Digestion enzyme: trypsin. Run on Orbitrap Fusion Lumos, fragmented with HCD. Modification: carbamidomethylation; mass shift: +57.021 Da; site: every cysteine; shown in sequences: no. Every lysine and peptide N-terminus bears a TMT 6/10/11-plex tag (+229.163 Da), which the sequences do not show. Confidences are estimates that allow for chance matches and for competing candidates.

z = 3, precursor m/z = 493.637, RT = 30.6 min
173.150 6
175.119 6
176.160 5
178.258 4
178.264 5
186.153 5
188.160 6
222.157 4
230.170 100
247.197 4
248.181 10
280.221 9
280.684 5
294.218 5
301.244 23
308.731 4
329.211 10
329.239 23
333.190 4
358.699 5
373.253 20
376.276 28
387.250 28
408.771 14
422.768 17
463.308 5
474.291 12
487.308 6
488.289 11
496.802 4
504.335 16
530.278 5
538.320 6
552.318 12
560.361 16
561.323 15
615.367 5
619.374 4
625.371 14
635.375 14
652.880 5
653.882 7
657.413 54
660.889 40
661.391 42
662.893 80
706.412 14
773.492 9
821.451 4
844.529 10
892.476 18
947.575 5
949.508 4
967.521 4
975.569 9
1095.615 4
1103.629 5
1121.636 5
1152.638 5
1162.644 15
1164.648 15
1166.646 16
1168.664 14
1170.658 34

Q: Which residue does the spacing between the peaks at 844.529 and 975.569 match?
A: The distance between the peaks is 131.040, which fits the residue mass of methionine (M), 131.040.

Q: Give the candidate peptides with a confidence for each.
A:
* KGEAMQK, probability 99%

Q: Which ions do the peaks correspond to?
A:
mz,ion
230.17,whole tag
294.22,b1 2+
376.28,y1
387.25,b3 2+
422.77,b4 2+
487.31,y2-NH3
488.29,b5 2+
504.34,y2
552.32,b6 2+
635.38,y3
706.41,y4
773.49,b3
844.53,b4
892.48,y6
947.58,a5
975.57,b5
1103.63,b6

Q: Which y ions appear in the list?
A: y1, y2, y3, y4 and y6.